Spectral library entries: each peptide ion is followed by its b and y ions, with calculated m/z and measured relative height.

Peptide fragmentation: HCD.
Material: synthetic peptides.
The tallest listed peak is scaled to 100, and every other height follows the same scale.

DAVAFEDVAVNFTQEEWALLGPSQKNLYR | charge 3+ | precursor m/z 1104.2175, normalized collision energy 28
	[175.119, 16%] = y1
	[187.071, 45%] = b2
	[286.140, 100%] = b3
	[338.182, 9%] = y2
	[357.177, 56%] = b4
	[451.266, 6%] = y3
	[503.277, 5%] = y8++
	[504.245, 17%] = b5
	[531.788, 6%] = y9++
	[565.309, 14%] = y4
	[633.288, 18%] = b6
	[680.391, 2%] = y12++
	[693.404, 7%] = y5
	[748.315, 16%] = b7
	[773.430, 2%] = y13++
	[821.463, 2%] = y6
	[837.952, 3%] = y14++
	[847.383, 9%] = b8
	[908.495, 2%] = y7
	[918.420, 8%] = b9
	[966.502, 3%] = y16++
	[1005.548, 57%] = y8
	[1017.026, 6%] = y17++
	[1062.569, 86%] = y9
	[1090.560, 10%] = y18++
	[1131.532, 2%] = b11
	[1147.582, 30%] = y19++
	[1175.653, 33%] = y10
	[1197.116, 16%] = y20++
	[1232.635, 29%] = y21++
	[1282.169, 9%] = y22++
	[1288.737, 21%] = y11
	[1339.682, 9%] = y23++
	[1359.774, 19%] = y12
	[1404.204, 7%] = y24++
	[1477.738, 4%] = y25++
	[1513.256, 3%] = y26++
	[1545.854, 9%] = y13
	[1674.896, 4%] = y14
	[1803.939, 2%] = y15

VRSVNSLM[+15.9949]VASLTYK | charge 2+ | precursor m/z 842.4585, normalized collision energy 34
	[147.113, 98%] = y1
	[310.176, 100%] = y2
	[378.722, 11%] = b7++
	[411.224, 54%] = y3
	[452.239, 28%] = b8++
	[501.774, 13%] = b9++
	[524.308, 11%] = y4
	[537.292, 11%] = b10++
	[611.340, 12%] = y5
	[643.352, 16%] = b6
	[756.436, 25%] = b7
	[903.472, 29%] = b8
	[1002.540, 22%] = b9
	[1073.577, 23%] = b10
	[1160.609, 10%] = b11
	[1374.741, 10%] = b13

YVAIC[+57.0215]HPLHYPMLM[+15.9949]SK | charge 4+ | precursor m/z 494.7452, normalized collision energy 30
	[147.113, 100%] = y1
	[234.145, 27%] = y2
	[263.139, 47%] = b2
	[361.682, 26%] = y6++
	[443.214, 23%] = y7++
	[510.574, 12%] = y12+++
	[548.268, 33%] = y13+++
	[571.947, 75%] = y14+++
	[604.970, 8%] = y15+++
	[616.812, 63%] = y10++
	[676.334, 42%] = b11++
	[685.341, 49%] = y11++
	[722.358, 97%] = y6
	[765.357, 66%] = y12++
	[821.899, 23%] = y13++
	[857.417, 29%] = y14++
	[885.421, 10%] = y7
	[1232.617, 23%] = y10

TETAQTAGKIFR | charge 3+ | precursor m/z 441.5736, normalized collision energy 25
	[175.119, 4%] = y1
	[231.098, 22%] = b2
	[322.187, 2%] = y2
	[332.145, 2%] = b3
	[346.216, 2%] = y6++
	[396.740, 4%] = y7++
	[435.271, 3%] = y3
	[460.769, 11%] = y8++
	[496.288, 14%] = y9++
	[546.812, 100%] = y10++
	[611.333, 13%] = y11++
	[620.388, 5%] = y5
	[691.425, 4%] = y6
	[792.473, 7%] = y7
	[920.531, 2%] = y8

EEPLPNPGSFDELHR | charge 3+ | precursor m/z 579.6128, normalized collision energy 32
	[175.119, 8%] = y1
	[213.135, 1%] = y3++
	[259.092, 17%] = b2
	[277.656, 1%] = y4++
	[312.178, 7%] = y2
	[335.169, 1%] = y5++
	[356.145, 3%] = b3
	[408.704, 3%] = y6++
	[425.262, 6%] = y3
	[452.220, 3%] = y7++
	[469.229, 1%] = b4
	[480.730, 4%] = y8++
	[529.257, 100%] = y9++
	[554.305, 13%] = y4
	[566.282, 1%] = b5
	[586.278, 14%] = y10++
	[634.805, 76%] = y11++
	[669.331, 12%] = y5
	[680.325, 1%] = b6
	[691.347, 10%] = y12++
	[739.873, 5%] = y13++
	[816.400, 10%] = y6
	[903.432, 11%] = y7
	[960.453, 12%] = y8
	[1057.506, 64%] = y9
	[1171.549, 4%] = y10
	[1183.527, 1%] = b11
	[1268.602, 9%] = y11

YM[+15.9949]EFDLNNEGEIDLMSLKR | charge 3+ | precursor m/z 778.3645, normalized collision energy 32
	[175.119, 64%] = y1
	[303.214, 12%] = y2
	[311.106, 65%] = b2
	[416.298, 12%] = y3
	[440.149, 33%] = b3
	[488.286, 19%] = y8++
	[503.330, 62%] = y4
	[581.318, 14%] = y10++
	[587.217, 11%] = b4
	[634.370, 57%] = y5
	[645.840, 9%] = y11++
	[702.244, 16%] = b5
	[702.861, 10%] = y12++
	[747.455, 55%] = y6
	[759.883, 31%] = y13++
	[816.425, 16%] = y14++
	[862.482, 100%] = y7
	[873.938, 21%] = y15++
	[947.472, 16%] = y16++
	[975.566, 74%] = y8
	[1011.994, 27%] = y17++
	[1104.608, 35%] = y9
	[1161.630, 87%] = y10
	[1290.672, 10%] = y11
	[1404.715, 22%] = y12

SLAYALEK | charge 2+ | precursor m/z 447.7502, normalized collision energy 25
	[147.113, 2%] = y1
	[201.123, 34%] = b2
	[272.160, 6%] = b3
	[276.155, 5%] = y2
	[312.174, 1%] = y5++
	[347.692, 1%] = y6++
	[389.239, 4%] = y3
	[404.234, 2%] = y7++
	[460.277, 8%] = y4
	[506.261, 1%] = b5
	[623.340, 22%] = y5
	[694.377, 100%] = y6
	[748.388, 1%] = b7
	[807.461, 2%] = y7

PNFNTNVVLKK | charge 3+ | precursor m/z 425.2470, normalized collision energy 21
	[147.113, 11%] = y1
	[194.650, 1%] = y3++
	[212.103, 17%] = b2
	[244.184, 15%] = y4++
	[275.208, 11%] = y2
	[293.718, 13%] = y5++
	[350.739, 6%] = y6++
	[359.171, 9%] = b3
	[388.292, 49%] = y3
	[401.263, 8%] = y7++
	[458.285, 6%] = y8++
	[473.214, 21%] = b4
	[487.360, 100%] = y4
	[531.819, 32%] = y9++
	[564.314, 1%] = b10++
	[574.262, 13%] = b5
	[586.429, 30%] = y5
	[588.840, 40%] = y10++
	[688.305, 33%] = b6
	[700.472, 7%] = y6
	[787.373, 10%] = b7
	[801.519, 2%] = y7
	[886.442, 1%] = b8
	[915.562, 2%] = y8
	[999.526, 1%] = b9

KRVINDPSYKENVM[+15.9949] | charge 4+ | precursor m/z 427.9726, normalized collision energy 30
	[166.053, 94%] = y1
	[192.640, 1%] = b3++
	[249.182, 2%] = b4++
	[265.122, 10%] = y2
	[285.203, 2%] = b2
	[304.175, 1%] = b8+++
	[306.203, 3%] = b5++
	[363.716, 100%] = b6++
	[379.165, 1%] = y3
	[384.272, 2%] = b3
	[455.759, 14%] = b8++
	[482.256, 12%] = b12+++
	[492.229, 3%] = y8++
	[497.356, 4%] = b4
	[515.279, 4%] = b13+++
	[537.291, 13%] = b9++
	[601.338, 3%] = b10++
	[611.399, 6%] = b5
	[636.302, 4%] = y5
	[665.859, 5%] = b11++
	[722.881, 20%] = b12++
	[726.426, 20%] = b6
	[799.365, 3%] = y6
	[886.398, 1%] = y7
	[910.510, 2%] = b8
	[1073.574, 2%] = b9

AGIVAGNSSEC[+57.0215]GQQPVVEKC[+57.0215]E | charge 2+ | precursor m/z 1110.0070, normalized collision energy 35
	[129.066, 7%] = b2
	[148.060, 1%] = y1
	[242.150, 100%] = b3
	[308.091, 80%] = y2
	[341.218, 22%] = b4
	[412.255, 6%] = b5
	[436.186, 69%] = y3
	[469.277, 4%] = b6
	[565.229, 43%] = y4
	[583.320, 3%] = b7
	[664.297, 24%] = y5
	[860.418, 57%] = y7
	[988.477, 1%] = y8
	[1103.479, 1%] = b12
	[1173.557, 4%] = y10
	[1231.537, 1%] = b13
	[1333.588, 4%] = y11
	[1462.630, 2%] = y12
	[1807.759, 1%] = y16

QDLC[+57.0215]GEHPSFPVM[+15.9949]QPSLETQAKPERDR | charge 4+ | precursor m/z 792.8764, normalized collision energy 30
	[175.119, 29%] = y1
	[244.093, 14%] = b2
	[357.177, 9%] = b3
	[509.602, 11%] = y13+++
	[550.794, 7%] = y9++
	[586.245, 2%] = b10++
	[601.300, 2%] = y15+++
	[615.315, 2%] = y10++
	[666.674, 12%] = y17+++
	[671.857, 5%] = y11++
	[672.342, 10%] = y5
	[715.373, 10%] = y12++
	[763.900, 100%] = y13++
	[827.929, 18%] = y14++
	[884.766, 2%] = y23+++
	[901.447, 26%] = y15++
	[938.110, 5%] = y24+++
	[950.981, 7%] = y16++
	[999.507, 19%] = y17++
	[1073.042, 2%] = y18++
	[1116.557, 3%] = y19++
	[1165.084, 4%] = y20++
	[1171.484, 5%] = b10

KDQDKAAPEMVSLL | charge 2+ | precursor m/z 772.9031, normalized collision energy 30
	[132.102, 7%] = y1
	[244.129, 31%] = b2
	[245.186, 46%] = y2
	[332.218, 15%] = y3
	[372.188, 10%] = b3
	[379.196, 1%] = b7++
	[427.722, 3%] = b8++
	[431.286, 5%] = y4
	[487.215, 26%] = b4
	[492.243, 21%] = b9++
	[557.763, 91%] = b10++
	[562.327, 2%] = y5
	[607.298, 81%] = b11++
	[615.310, 29%] = b5
	[650.814, 100%] = b12++
	[686.347, 24%] = b6
	[707.356, 43%] = b13++
	[757.384, 86%] = b7
	[788.422, 26%] = y7
	[854.437, 3%] = b8
	[859.459, 4%] = y8
	[983.479, 15%] = b9
	[1058.591, 2%] = y10
	[1114.520, 23%] = b10
	[1213.588, 29%] = b11
	[1300.620, 12%] = b12
	[1416.704, 1%] = y13

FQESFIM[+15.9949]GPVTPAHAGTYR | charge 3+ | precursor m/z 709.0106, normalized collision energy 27
	[175.119, 7%] = y1
	[276.134, 100%] = b2
	[338.182, 3%] = y2
	[352.677, 7%] = y6++
	[405.177, 26%] = b3
	[436.722, 32%] = y8++
	[487.246, 20%] = y9++
	[492.209, 9%] = b4
	[496.251, 14%] = y4
	[567.289, 14%] = y5
	[585.307, 20%] = y11++
	[613.817, 64%] = y12++
	[639.277, 4%] = b5
	[687.335, 78%] = y13++
	[704.347, 13%] = y6
	[743.877, 49%] = y14++
	[752.361, 7%] = b6
	[775.385, 10%] = y7
	[817.411, 36%] = y15++
	[860.927, 64%] = y16++
	[872.437, 61%] = y8
	[925.449, 99%] = y17++
	[973.485, 23%] = y9
	[989.478, 5%] = y18++
	[1072.553, 4%] = y10
	[1169.606, 14%] = y11
	[1226.628, 24%] = y12
	[1373.663, 8%] = y13

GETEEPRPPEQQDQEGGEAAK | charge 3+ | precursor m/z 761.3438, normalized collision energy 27
	[147.113, 4%] = y1
	[218.150, 6%] = y2
	[289.187, 5%] = y3
	[532.273, 7%] = y6
	[561.757, 3%] = b10++
	[625.786, 4%] = b11++
	[643.257, 24%] = b6
	[661.315, 8%] = y7
	[689.815, 5%] = b12++
	[693.810, 4%] = y13++
	[747.329, 18%] = b13++
	[789.374, 8%] = y8
	[811.358, 6%] = b14++
	[820.387, 100%] = y15++
	[875.879, 10%] = b15++
	[896.411, 2%] = b8
	[904.390, 6%] = b16++
	[904.401, 6%] = y9
	[997.422, 8%] = b18++
	[1032.941, 7%] = b19++
	[1068.459, 5%] = b20++